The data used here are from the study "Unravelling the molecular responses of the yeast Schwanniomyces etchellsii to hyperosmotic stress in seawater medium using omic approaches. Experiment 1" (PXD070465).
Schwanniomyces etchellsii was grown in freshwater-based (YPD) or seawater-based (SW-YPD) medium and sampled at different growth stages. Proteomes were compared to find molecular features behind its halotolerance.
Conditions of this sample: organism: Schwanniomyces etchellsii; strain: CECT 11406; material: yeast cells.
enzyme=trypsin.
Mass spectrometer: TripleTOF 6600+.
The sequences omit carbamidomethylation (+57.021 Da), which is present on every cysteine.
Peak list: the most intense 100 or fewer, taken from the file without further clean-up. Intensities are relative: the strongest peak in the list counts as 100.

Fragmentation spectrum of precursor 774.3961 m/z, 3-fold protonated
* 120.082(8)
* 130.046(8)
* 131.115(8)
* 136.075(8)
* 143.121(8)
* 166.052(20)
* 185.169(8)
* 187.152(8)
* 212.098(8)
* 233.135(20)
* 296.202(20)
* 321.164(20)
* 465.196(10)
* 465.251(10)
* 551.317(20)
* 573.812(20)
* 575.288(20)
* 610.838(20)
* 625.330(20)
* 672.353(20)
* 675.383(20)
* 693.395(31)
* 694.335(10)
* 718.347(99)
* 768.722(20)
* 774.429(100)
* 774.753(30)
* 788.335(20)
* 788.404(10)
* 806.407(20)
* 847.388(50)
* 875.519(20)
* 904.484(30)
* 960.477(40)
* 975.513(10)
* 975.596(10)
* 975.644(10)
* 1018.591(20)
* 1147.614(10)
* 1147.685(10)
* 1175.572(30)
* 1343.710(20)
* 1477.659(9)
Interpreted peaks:
y7	718.347
y8	847.388
y9	960.477
y11	1175.572
b6	693.395
b8	904.484
b10++	573.812
b2-H2O	233.135
b6-H2O	675.383
b12-H2O	1343.710
b12-H2O++	672.353
precursor-NH3+++	768.722
Call: LHIDTLPNIENTIEGTAANER
Estimated probability: 0.90
PTMs: none
Formula: C98H161N29O36
Theoretical neutral mass: 2320.1659 Da
Precursor mass error: +0.2 ppm
Bonds covered: 6 of 20
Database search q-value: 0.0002
Neutral mass: 2320.166 Da
Residues the ladder does not order: L1-L6, P7-N8, I9-E10, N11-T12, G15-R21